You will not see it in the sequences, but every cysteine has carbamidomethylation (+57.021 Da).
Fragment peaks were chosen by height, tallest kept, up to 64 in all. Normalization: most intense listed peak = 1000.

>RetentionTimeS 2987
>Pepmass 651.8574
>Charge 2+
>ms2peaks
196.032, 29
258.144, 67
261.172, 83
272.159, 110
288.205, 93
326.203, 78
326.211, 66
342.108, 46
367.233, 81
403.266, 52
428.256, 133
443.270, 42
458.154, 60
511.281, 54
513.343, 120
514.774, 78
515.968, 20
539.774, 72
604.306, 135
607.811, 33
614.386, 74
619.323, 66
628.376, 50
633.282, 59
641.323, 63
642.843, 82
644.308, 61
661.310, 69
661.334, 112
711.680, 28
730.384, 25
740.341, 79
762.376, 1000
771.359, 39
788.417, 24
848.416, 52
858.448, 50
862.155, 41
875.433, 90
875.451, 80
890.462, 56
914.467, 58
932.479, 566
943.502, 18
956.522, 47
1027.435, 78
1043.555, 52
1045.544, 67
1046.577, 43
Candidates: {"SGLLGLTGSNDLR": "99%"}
Modified residues: none
Elemental formula: C54H95N17O20
Calculated monoisotopic mass: 1301.6939 Da
Matched intensity: 59%
Order taken from the database: S1-L3, S9-D11, L12-R13
Ions assigned: 288.205 -> y2, 604.306 -> y5, 661.334 -> y6, 762.376 -> y7, 875.451 -> y8, 932.479 -> y9, 1045.544 -> y10, 258.144 -> b3, 428.256 -> b5, 644.308 -> y6-NH3, 858.448 -> y8-NH3, 914.467 -> y9-H2O, 514.774 -> y10-NH3(2+), 642.843 -> parent-H2O(2+), 272.159 -> internal-GLT

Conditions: Protease used: trypsin. The spectra were recorded on Q Exactive.